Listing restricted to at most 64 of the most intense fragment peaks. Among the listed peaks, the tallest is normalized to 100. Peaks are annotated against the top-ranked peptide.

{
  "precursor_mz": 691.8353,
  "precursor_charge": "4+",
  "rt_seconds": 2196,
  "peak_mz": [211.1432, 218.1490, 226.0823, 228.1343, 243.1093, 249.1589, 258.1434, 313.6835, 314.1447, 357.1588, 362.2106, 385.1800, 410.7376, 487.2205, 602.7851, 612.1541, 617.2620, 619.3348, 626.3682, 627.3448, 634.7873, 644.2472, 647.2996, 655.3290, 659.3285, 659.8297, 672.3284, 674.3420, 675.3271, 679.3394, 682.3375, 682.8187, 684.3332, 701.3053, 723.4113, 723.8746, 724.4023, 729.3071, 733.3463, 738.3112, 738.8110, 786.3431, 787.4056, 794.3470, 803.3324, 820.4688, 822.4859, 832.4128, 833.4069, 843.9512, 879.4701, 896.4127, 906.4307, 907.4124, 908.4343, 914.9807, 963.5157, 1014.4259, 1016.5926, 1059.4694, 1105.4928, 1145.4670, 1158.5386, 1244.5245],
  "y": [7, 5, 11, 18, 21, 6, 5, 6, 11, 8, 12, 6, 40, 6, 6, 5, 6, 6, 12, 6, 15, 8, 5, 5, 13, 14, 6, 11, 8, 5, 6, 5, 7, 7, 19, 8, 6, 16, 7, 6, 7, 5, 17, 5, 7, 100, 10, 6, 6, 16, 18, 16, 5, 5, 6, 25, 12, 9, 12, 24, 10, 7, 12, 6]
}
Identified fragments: 626.37 is y5, 313.68 is y5++, 723.41 is y6 +P, 362.21 is y6++, 820.47 is y7 +P, 410.74 is y7++, 1016.59 is y9 +PV, 1145.47 is b10, 1244.52 is b11 +V, 738.31 is b14++ +SGS, 729.31 is b14-H2O++, 786.34 is b15-NH3++, 1158.54 is b22-NH3++, 258.14 is internal-GSL, 357.16 is internal-C(+57.02)PV, 738.81 is b14++ M+1
Plausible peptides:
  AVC(+57.02)QNDRGEDVSGSLC(+57.02)PVPPPPERK: 90%
Mods: carbamidomethylation on C3 and carbamidomethylation on C16
Formula: C114H186N36O40S2
Theoretical neutral mass: 2763.3068 Da
Bond coverage: 7 of 24
From protein: Thrombospondin type-1 domain-containing protein 7B (THSD7B, Q9C0I4)
Protein's organism: Homo sapiens

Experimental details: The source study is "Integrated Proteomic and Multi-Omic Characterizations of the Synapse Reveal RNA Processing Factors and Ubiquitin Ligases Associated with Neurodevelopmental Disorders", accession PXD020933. Organisms in this study: Homo sapiens and Mus musculus. The study maps the composition of the excitatory synapse by proteomics of postsynaptic density (PSD) preparations from human iPSC-derived induced neurons and third-trimester fetal human cortex. It also maps the interactors of the neurodevelopmental disorder proteins CUL3 and DDX3X by immunoprecipitation from adult mouse cortex, with IgG as control. PSD fractionation (sucrose/Triton/deoxycholate) or antibody immunoprecipitation from cortex lysate; SDS-PAGE, gel slices trypsin-digested, peptides extracted, stage-tip desalting; nanoLC (EASY-nLC1200) on Q Exactive Plus Orbitrap. Sample conditions: strain: hiPSC-derived induced neurons; material: induced neurons; time: 3 weeks; extract: postsynaptic density fraction. For digestion, trypsin was used. Frag. method: HCD.